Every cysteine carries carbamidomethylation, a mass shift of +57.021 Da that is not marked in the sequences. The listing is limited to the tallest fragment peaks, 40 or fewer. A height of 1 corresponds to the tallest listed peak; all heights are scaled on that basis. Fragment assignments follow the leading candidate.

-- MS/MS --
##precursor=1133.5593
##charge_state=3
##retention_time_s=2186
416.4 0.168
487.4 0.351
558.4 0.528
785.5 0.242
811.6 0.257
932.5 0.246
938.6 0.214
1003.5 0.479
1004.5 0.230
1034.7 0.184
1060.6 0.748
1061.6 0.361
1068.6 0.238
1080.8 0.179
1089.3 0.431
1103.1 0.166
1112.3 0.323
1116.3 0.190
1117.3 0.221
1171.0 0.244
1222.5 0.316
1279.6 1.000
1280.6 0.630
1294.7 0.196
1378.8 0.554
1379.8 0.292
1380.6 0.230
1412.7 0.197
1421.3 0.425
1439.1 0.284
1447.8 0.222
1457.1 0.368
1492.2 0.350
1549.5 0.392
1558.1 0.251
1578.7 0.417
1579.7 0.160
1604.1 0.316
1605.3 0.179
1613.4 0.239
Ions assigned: 416.4 y3 | 487.4 y4 | 558.4 y5 | 785.5 y7 | 811.6 b8 | 932.5 y8 | 1003.5 y9 | 1004.5 y9 13C | 1060.6 y20++ or b21++ | 1089.3 y21++ | 1171.0 y22++ | 1222.5 b11 | 1279.6 y11 or b12 | 1294.7 y24++ | 1378.8 y12 | 1421.3 b27++ | 1447.8 b28-H2O++ | 1457.1 b28++ | 1492.2 b29++ | 1578.7 y30++
Proposed peptides: {"DKPSNVAVTFYGDGAANQGQVFEAM[+15.9949]NIAALQR": "strong, 90%"}
Modified residues: oxidation on M25
Formula: C147H228N42O49S
Calculated mass: 3397.6361 Da
Bonds covered: 11 of 31
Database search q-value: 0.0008
Source protein: pyruvate dehydrogenase (acetyl-transferring) (Tb10.389.0890, Q388X3)
Location: 175-206
Species: Trypanosoma brucei
Neutral mass: 3397.656 Da
Residues the ladder does not order: D1-K2, P3-V8, T9-F10, G12-Q20, V21-E23, N26-I27, L30-R32

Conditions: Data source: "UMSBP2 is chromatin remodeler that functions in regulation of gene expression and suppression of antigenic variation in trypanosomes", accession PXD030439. The sample comes from Trypanosoma brucei. Recorded for this sample: material: cell lysate; treatment: affinity pull-down with TbUMSBP2 bait; extract: high-salt eluate, SDS-PAGE gel band, tryptic digest. Enzyme used for proteolysis: trypsin. Instrument and fragmentation method: LTQ Orbitrap, CID. Expect fragment mass errors of up to 0.5 m/z.